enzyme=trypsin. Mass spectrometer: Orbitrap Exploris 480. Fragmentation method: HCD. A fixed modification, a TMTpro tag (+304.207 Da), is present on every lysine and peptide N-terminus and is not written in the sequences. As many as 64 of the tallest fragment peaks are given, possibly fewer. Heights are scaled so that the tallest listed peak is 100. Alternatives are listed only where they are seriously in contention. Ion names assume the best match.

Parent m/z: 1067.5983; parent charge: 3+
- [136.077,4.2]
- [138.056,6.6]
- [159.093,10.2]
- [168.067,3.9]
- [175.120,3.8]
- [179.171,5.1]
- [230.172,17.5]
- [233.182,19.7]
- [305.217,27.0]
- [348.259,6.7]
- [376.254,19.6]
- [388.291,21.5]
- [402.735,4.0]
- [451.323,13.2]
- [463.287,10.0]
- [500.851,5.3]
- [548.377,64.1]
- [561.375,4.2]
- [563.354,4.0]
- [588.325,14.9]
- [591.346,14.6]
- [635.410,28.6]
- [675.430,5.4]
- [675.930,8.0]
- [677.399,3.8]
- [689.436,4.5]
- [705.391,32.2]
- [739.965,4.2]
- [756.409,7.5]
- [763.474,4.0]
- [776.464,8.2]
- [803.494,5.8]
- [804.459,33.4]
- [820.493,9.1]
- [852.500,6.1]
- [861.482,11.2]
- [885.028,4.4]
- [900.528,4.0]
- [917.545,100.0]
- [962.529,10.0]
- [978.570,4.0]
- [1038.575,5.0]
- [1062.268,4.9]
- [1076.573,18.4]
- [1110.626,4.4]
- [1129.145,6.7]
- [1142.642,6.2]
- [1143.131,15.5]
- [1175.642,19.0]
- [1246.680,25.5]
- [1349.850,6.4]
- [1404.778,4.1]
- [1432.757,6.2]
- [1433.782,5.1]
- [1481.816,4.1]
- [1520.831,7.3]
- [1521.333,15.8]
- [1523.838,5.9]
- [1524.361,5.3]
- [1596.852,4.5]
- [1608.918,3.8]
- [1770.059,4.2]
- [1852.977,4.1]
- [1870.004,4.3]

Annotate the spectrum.
136.077 Imm-Y | 159.093 Imm-W | 305.217 intact tag | 348.259 a1 | 376.254 b1 | 451.323 y1 | 463.287 b2 | 548.377 y2 | 561.375 int. QK | 563.354 a3 | 591.346 b3 | 635.410 y3 | 675.430 y7^2 | 675.930 y7^2 13C | 677.399 a4 | 689.436 int. QQK | 705.391 b4 | 763.474 y4 | 776.464 a5 | 803.494 y9^2 | 804.459 b5 | 820.493 y5 | 852.500 int. YQQK | 861.482 b6 | 885.028 y10^2 | 917.545 y6 | 962.529 b7 | 1076.573 b8 | 1175.642 b9 | 1246.680 b10 | 1349.850 y7 | 1432.757 b11

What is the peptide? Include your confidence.
ASQNVGTNVAWYQQKPGQSPK
Assignment confidence: 99%

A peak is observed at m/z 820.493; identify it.
The peak at m/z 820.493 is the ion y5, which here means the last 5 residues (GQSPK), charge 1+.

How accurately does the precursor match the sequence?
theoretical_mz=1067.5926; error=+5.3 ppm.

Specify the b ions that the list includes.
b1, b2, b3, b4, b5, b6, b7, b8, b9, b10 and b11.